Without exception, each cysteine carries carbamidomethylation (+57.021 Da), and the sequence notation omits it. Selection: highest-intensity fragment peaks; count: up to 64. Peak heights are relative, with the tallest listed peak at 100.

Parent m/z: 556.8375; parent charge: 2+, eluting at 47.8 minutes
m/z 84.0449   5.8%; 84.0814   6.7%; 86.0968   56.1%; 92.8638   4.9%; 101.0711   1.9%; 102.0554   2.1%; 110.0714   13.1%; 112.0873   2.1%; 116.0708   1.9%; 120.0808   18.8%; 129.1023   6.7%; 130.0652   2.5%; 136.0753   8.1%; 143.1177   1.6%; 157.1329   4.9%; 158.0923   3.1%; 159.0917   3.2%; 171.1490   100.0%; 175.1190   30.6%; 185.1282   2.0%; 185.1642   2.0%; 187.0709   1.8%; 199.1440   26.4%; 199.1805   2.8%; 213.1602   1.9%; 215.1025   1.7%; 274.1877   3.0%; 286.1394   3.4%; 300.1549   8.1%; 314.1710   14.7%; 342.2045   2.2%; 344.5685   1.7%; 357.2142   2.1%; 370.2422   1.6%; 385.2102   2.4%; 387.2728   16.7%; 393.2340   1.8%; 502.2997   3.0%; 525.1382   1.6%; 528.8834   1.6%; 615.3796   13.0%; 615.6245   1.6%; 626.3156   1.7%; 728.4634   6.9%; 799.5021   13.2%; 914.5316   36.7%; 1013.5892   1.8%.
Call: VVDAILDLVR
Assignment confidence: 99%
Intensity explained: 80%
Bond coverage: 9 of 9
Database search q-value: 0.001
Residues whose order the peaks leave open: none
Explained peaks:
m/z 84.0449   5.8% ?; 84.0814   6.7% ?; 86.0968   56.1% imm(L/I); 92.8638   4.9% ?; 101.0711   1.9% ?; 102.0554   2.1% ?; 110.0714   13.1% ?; 112.0873   2.1% imm(R-NH3); 116.0708   1.9% ?; 120.0808   18.8% ?; 129.1023   6.7% ?; 130.0652   2.5% ?; 136.0753   8.1% ?; 143.1177   1.6% ?; 157.1329   4.9% AI-CO internal; 158.0923   3.1% y1-NH3; 159.0917   3.2% ?; 171.1490   100.0% a2; 175.1190   30.6% y1; 185.1282   2.0% AI internal; 185.1642   2.0% LV-CO internal; 187.0709   1.8% DA internal; 199.1440   26.4% b2; 199.1805   2.8% ?; 213.1602   1.9% LV internal; 215.1025   1.7% VD internal; 274.1877   3.0% y2; 286.1394   3.4% VDA internal; 300.1549   8.1% DAI internal; 314.1710   14.7% b3; 342.2045   2.2% ILD internal; 344.5685   1.7% ?; 357.2142   2.1% a4; 370.2422   1.6% y3-NH3; 385.2102   2.4% b4; 387.2728   16.7% y3; 393.2340   1.8% ?; 502.2997   3.0% y4; 525.1382   1.6% ?; 528.8834   1.6% ?; 615.3796   13.0% y5; 615.6245   1.6% ?; 626.3156   1.7% ?; 728.4634   6.9% y6; 799.5021   13.2% y7; 914.5316   36.7% y8; 1013.5892   1.8% y9.

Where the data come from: Recorded for this sample: organism: bioreactor microbial community (Methylocystis, Pseudoxanthomonas, Meiothermus); treatment: methane with selenate as electron acceptor. Cleavage enzyme: trypsin. Tandem mass spectra were obtained on Q Exactive Plus by means of HCD fragmentation.